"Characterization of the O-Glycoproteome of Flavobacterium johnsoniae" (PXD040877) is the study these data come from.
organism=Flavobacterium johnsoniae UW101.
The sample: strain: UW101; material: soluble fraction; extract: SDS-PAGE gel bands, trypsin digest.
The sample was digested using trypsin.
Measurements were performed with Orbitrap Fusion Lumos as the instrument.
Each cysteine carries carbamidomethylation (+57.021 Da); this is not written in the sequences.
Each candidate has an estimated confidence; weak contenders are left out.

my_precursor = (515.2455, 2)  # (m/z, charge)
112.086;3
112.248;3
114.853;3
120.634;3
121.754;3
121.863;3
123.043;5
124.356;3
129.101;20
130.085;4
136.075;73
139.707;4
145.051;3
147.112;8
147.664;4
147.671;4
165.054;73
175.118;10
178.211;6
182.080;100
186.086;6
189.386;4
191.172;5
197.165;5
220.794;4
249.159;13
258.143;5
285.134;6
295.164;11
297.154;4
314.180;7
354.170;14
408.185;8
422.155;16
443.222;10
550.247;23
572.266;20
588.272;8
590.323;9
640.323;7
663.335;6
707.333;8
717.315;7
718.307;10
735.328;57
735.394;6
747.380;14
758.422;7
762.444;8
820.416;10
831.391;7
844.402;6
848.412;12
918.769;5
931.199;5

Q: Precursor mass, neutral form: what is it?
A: (m/z − 1.00728) × 2 = 1028.476 Da.

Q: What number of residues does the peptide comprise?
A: 8 residues.

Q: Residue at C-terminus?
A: Tyrosine, i.e. Y.

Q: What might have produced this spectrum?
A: ANKEEYIY
P(correct): 0.99

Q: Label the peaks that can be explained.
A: 182.08 (y_1); 295.16 (y_2); 844.40 (y_6); 186.09 (b_2); 314.18 (b_3); 443.22 (b_4); 572.27 (b_5); 735.33 (b_6); 848.41 (b_7); 297.15 (b_3-NH3); 717.32 (b_6-H2O); 718.31 (b_6-NH3); 831.39 (b_7-NH3); 707.33 (a_6); 820.42 (a_7); 258.14 (internal KE); 422.16 (internal EEY); 550.25 (internal KEEY); 136.08 (immonium Y)

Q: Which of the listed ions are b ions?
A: b2, b3, b4, b5, b6 and b7.